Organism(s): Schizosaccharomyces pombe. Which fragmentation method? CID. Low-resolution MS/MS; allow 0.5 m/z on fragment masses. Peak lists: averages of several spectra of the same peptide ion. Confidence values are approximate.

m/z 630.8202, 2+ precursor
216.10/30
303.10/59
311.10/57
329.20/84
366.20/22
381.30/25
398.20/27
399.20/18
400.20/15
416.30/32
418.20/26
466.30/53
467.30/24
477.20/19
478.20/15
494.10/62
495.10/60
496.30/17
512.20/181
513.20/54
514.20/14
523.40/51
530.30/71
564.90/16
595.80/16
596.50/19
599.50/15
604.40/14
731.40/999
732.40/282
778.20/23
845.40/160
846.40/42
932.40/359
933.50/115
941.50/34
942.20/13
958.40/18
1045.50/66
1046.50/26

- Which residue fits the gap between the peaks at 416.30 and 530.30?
  The difference is 114.00, which corresponds to asparagine (N), residue mass 114.04.

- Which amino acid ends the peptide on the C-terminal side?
  Arginine, written R.

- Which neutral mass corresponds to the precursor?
  With 1.00728 as the proton mass, (m/z − 1.00728) × 2 = 1259.626 Da.

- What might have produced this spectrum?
  NTISNPPAYGAR
Estimated probability: 0.99
Not ruled out: none found

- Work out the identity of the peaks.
  m/z 216.10: b2
m/z 303.10: y3
m/z 311.10: b3-H2O
m/z 329.20: b3
m/z 366.20: y7 2+
m/z 398.20: b4-H2O
m/z 416.30: b4
m/z 466.30: y4
m/z 512.20: b5-H2O
m/z 523.40: y10 2+
m/z 530.30: b5
m/z 731.40: y7
m/z 732.40: y7 13C
m/z 845.40: y8
m/z 846.40: y8 13C
m/z 932.40: y9
m/z 933.50: y9 13C
m/z 941.50: b9-NH3
m/z 1045.50: y10
m/z 1046.50: y10 13C

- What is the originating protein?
  Aspartate aminotransferase, cytoplasmic (aat2, O42652), residues 290 to 301.

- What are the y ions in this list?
  y3, y4, y7, y8, y9 and y10.